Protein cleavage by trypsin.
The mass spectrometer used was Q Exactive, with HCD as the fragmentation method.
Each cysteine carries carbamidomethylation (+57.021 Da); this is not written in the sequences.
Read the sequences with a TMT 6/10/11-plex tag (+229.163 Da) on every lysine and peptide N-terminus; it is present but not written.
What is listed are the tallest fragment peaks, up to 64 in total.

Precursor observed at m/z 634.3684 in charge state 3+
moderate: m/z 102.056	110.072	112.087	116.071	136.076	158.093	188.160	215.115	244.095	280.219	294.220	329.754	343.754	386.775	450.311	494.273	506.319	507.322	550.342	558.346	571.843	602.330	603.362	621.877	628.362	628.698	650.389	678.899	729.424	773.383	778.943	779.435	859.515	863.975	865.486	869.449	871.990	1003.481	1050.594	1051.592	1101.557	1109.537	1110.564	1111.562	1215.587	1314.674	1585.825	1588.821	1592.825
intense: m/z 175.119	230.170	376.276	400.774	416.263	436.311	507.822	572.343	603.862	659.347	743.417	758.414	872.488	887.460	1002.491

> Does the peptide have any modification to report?
No reportable modification.

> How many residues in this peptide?
Its length is 14 residues.

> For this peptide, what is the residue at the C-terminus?
Arginine, R.

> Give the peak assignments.
imm(E): 102.056
imm(R-NH3): 112.087
y1-NH3: 158.093
y1: 175.119
y2-NH3: 215.115
intact tag: 230.170
internal GGE: 244.095
b1++: 294.220
b2++: 343.754
b3++: 400.774
y4: 416.263
b4++: 450.311
b5++: 507.822
b6++: 572.343
y6: 602.330
b7++: 621.877
prec-H2O+++: 628.362
prec-NH3+++: 628.698
b8++: 650.389
y7: 659.347
b9++: 678.899
b10++: 743.417
y8: 758.414
b11++: 778.943
y9-H2O: 869.449
y9: 887.460
y10: 1002.491
y11: 1101.557
y12: 1215.587
y13: 1314.674

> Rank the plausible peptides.
KVNVDEVGGEALGR - almost certain, 99%

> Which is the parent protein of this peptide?
Hemoglobin subunit beta (HBB, P68871), residues 18 to 31.